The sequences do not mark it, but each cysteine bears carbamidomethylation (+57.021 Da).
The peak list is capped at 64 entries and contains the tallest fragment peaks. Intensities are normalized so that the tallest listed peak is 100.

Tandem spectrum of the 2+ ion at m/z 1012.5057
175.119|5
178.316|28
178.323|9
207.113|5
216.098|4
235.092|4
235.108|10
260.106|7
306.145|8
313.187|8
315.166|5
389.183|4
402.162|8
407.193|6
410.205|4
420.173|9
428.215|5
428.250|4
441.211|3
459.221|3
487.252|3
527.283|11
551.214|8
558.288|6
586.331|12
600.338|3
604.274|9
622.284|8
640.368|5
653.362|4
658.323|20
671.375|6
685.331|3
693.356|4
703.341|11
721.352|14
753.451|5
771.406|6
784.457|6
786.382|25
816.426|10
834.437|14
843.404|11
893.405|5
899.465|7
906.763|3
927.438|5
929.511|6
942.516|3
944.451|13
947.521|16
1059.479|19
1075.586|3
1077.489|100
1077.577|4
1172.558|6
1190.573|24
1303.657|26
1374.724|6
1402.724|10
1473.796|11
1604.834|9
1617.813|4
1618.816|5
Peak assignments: {"y2 +TD": 235.09, "y4 +QG": 420.17, "y5 +M": 551.21, "y8 +KDV": 893.41, "y10 +PS": 1077.49, "y11 +L": 1190.57, "y12 +L": 1303.66, "y13 +V": 1402.72, "y15 +SQ": 1617.81, "b2 +YA": 235.11, "b3 +A": 306.15, "b4 +T": 407.19, "b6 +SQ": 622.28, "b7 +V": 721.35, "b8 +L": 834.44, "b9 +L": 947.52, "b13": 1374.72, "b14 +V": 1473.80, "b15 +M": 1604.83, "y4-H2O": 402.16, "y10-H2O": 1059.48, "y11-H2O": 1172.56, "y13-NH3 2+": 693.36, "b4-H2O": 389.18, "b6-H2O": 604.27, "b7-H2O": 703.34, "b8-H2O": 816.43, "b9-H2O": 929.51, "a2": 207.11, "int. SQ": 216.10, "int. MQ": 260.11, "int. PSK": 313.19, "int. SQV": 315.17, "int. PSKD": 428.22, "int. SQVL": 428.25, "int. PSKDV": 527.28, "int. PSKDVM": 658.32, "y15 iso1": 1618.82}
Match: YAATSQVLLPSKDVMQGTD
Certainty: 99%
Mods: none | Calculated monoisotopic mass: 2022.9932 Da | Precursor mass error: +1.8 ppm | Explained intensity: 70% | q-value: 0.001 | Observed mass: 2022.997 Da | Termini: one end was not made by the enzyme | Residues the ladder does not order: Y1-A2, S5-Q6, P10-S11, K12-D13, Q16-G17, T18-D19

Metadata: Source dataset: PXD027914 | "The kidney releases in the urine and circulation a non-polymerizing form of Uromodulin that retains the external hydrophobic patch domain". The sample analysed here came from Homo sapiens. Recorded for this sample: method: Orbitrap Fusion Lumos, trypsin digest, EThcD. Proteins were cut into peptides with trypsin. Acquired with HCD fragmentation.